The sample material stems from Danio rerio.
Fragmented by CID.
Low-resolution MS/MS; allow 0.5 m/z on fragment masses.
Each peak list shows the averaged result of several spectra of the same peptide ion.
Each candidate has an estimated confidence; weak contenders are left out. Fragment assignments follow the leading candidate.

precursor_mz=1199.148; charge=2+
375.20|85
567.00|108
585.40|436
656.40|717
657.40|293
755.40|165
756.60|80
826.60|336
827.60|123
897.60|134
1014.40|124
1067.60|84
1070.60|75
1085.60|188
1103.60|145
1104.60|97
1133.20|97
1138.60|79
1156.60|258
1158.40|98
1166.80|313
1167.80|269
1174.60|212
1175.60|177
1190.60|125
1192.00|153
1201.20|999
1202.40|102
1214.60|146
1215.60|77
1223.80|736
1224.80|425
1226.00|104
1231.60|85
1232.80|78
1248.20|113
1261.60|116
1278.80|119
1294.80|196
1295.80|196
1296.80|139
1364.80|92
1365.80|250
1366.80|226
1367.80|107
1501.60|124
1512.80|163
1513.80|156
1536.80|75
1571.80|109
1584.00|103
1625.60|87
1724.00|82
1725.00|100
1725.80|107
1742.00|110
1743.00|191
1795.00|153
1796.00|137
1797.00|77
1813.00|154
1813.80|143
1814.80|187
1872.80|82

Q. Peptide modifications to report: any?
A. Nope.

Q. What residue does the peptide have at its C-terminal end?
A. R = arginine.

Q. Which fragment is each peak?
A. 375.20 -> y3, 585.40 -> y5, 656.40 -> y6, 755.40 -> y7, 826.60 -> y8, 897.60 -> y9, 1166.80 -> y12, 1223.80 -> y13, 1294.80 -> y14, 1365.80 -> y15, 1512.80 -> y16, 1584.00 -> y17, 1814.80 -> y20, 1103.60 -> b14, 1174.60 -> b15, 1231.60 -> b16, 1571.80 -> b20, 1742.00 -> b22, 1813.00 -> b23, 1085.60 -> b14-18, 1156.60 -> b15-18, 1724.00 -> b22-18, 1795.00 -> b23-18, 1014.40 -> b13-18 or y23(2+), 657.40 -> y6 iso1, 756.60 -> y7 iso1, 827.60 -> y8 iso1, 1104.60 -> b14 iso1, 1167.80 -> y12 iso1, 1175.60 -> b15 iso1, 1224.80 -> y13 iso1, 1295.80 -> y14 iso1, 1366.80 -> y15 iso1, 1513.80 -> y16 iso1, 1796.00 -> b23-18 iso1, 1813.80 -> b23 iso1

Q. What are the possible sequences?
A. AVAAGGVGGSSAFAAGPATAAVAPILSR
Estimated confidence: firm, 99%
Alternative assignments: none close

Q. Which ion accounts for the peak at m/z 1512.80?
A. What appears at m/z 1512.80 is y16, namely the last 16 residues (FAAGPATAAVAPILSR), charge 1+.

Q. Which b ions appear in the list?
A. b14, b15, b16, b20, b22 and b23.

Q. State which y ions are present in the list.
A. y3, y5, y6, y7, y8, y9, y12, y13, y14, y15, y16, y17 and y20.